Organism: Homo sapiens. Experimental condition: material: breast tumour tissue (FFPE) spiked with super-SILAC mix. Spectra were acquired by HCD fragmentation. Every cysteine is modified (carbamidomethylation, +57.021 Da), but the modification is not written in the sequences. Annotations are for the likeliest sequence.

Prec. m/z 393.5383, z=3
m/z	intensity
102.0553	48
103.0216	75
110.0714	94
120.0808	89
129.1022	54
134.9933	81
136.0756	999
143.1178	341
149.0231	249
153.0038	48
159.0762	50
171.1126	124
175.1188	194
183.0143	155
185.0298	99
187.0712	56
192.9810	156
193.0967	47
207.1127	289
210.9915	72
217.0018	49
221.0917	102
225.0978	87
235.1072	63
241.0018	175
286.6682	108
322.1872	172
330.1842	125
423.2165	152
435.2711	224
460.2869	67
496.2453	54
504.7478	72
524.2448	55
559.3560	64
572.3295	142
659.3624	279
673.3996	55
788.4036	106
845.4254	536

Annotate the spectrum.
y1 +R at 175.1188, y2 +F at 322.1872, y3 +L at 435.2711, y4 +H at 572.3295, y4^2 at 286.6682, y5 +S at 659.3624, y5^2 at 330.1842, y6 +E at 788.4036, y7 +G at 845.4254, y7^2 at 423.2165, y8^2 +Y at 504.7478, b2 +VA at 171.1126, a2 at 143.1178, int. GE-CO at 159.0762, int. GE at 187.0712, int. YG-CO at 193.0967, int. AY-CO at 207.1127, int. YG at 221.0917, int. SH at 225.0978, int. AY at 235.1072, imm. E at 102.0553, imm. H at 110.0714, imm. F at 120.0808, imm. Y at 136.0756

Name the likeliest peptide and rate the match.
VAYGESHLFR 0.99

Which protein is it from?
Collagen alpha-1(VI) chain (COL6A1, P12109), residues 996 to 1005.